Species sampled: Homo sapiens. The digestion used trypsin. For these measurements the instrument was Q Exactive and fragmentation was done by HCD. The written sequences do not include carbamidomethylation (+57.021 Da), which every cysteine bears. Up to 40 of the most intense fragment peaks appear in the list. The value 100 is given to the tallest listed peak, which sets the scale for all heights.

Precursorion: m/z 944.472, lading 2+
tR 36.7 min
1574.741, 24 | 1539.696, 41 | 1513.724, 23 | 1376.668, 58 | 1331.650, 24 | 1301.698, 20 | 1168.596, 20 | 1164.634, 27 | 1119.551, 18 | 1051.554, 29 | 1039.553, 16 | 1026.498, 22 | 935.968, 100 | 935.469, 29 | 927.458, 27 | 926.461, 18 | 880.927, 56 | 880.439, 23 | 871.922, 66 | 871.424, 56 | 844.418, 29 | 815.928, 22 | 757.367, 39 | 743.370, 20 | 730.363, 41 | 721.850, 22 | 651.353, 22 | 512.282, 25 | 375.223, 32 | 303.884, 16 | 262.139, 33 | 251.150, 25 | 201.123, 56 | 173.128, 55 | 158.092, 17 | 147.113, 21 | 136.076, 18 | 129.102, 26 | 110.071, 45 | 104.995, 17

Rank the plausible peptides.
  SIIDQYELREEHLDK	0.99

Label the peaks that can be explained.
y1 (147.113) | y2 (262.139) | y3 (375.223) | y4 (512.282) | y7 (926.461) | y8 (1039.553) | y9 (1168.596) | y10 (1331.650) | y11(2+) (730.363) | y12 (1574.741) | y13(2+) (844.418) | b2 (201.123) | b11 (1376.668) | b12 (1513.724) | b12(2+) (757.367) | b14(2+) (871.424) | y1-H2O (129.102) | y11-NH3(2+) (721.850) | a2 (173.128) | p-H2O(2+) (935.469) | p-NH3(2+) (935.968) | int. HL (251.150) | immonium H (110.071) | immonium Y (136.076) | b14(2+) iso1 (871.922)